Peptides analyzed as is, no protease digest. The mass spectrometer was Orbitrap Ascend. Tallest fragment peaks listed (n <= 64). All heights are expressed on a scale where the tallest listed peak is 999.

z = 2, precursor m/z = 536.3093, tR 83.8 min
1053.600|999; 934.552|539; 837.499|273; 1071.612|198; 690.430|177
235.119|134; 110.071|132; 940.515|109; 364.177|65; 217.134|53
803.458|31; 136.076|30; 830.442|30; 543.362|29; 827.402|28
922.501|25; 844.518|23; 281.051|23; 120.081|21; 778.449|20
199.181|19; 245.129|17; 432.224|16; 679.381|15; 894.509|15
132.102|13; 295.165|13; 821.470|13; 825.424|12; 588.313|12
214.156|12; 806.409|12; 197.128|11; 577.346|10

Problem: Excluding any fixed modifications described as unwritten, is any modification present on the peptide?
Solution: No.

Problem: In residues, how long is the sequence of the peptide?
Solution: A total of 9 residues.

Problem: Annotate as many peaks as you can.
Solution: 132.102 [y1 +L]; 543.362 [y5]; 690.430 [y6 +F]; 837.499 [y7 +F]; 934.552 [y8 +P]; 235.119 [b2 +HP]; 940.515 [b8]; 364.177 [b3-H2O]; 922.501 [b8-H2O]; 1071.612 [precursor]; 217.134 [internal PF-CO]; 245.129 [internal PF]; 110.071 [imm H]; 120.081 [imm F]

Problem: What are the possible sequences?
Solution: HPFFGRVVL
Match confidence: 0.99
Other possibilities: -

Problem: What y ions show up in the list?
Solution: y1, y5, y6, y7 and y8.

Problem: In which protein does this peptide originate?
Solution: ER degradation-enhancing alpha-mannosidase-like protein 3 (EDEM3, Q9BZQ6), residues 655 to 663.

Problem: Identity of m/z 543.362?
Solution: That peak, m/z 543.362, is y5: the last 5 residues (GRVVL), charge 1+.